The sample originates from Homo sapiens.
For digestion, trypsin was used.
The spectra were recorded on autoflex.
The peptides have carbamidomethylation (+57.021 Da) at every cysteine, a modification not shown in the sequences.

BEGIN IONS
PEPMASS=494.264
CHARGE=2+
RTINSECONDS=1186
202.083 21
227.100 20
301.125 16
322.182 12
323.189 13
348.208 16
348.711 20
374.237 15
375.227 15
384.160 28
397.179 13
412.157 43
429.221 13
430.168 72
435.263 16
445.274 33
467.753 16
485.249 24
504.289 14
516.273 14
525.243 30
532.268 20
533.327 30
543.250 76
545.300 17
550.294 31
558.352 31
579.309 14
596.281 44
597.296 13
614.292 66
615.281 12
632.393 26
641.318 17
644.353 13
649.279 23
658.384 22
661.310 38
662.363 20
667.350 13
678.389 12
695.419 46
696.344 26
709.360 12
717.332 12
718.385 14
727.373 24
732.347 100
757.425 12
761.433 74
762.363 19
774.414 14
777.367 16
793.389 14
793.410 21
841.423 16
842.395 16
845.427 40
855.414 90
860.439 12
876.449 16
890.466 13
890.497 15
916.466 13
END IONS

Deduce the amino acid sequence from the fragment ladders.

With m/z 494.264 and charge 2+, the precursor has a neutral mass of 986.513 Da.

y series from the C-terminal end, starting value H2O + H+ (19.018):
y(n) 374.237: +355.219 = a stretch of undetermined residues
y(n) 445.274: +71.037 = A
y(n) 558.352: +113.078 = L/I
y(n) 695.419: +137.067 = H
Last y -> MH+ (whole peptide): 292.10 = a mass that would fit E + Y

b series, read from the N-terminus, beginning at a proton (1.007):
b(n) 430.168: +429.161 = a stretch of undetermined residues
b(n) 543.250: +113.082 = L/I
b(n) 614.292: +71.042 = A
b(n) 727.373: +113.081 = L/I
b(n) 841.423: +114.050 = N
Last b -> MH+ - H2O (whole peptide): 128.09 = K

Partial sequence: {292.10}HLALNK. Read L as L or I.

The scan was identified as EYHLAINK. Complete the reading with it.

The gap of 292.10 is EY, calculated 292.106.
Its calculated mass is 986.519 Da, and the precursor gives 986.513.

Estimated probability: 0.99
Ions assigned:
543.250,b4
430.168,b3
614.292,b5
695.419,y6
596.281,b5-H2O
412.157,b3-H2O
445.274,y4
558.352,y5
525.243,b4-H2O
485.249,precursor-H2O++
727.373,b6
348.208,y6++
841.423,b7
374.237,y3
322.182,internal HLA
709.360,b6-H2O
678.389,y6-NH3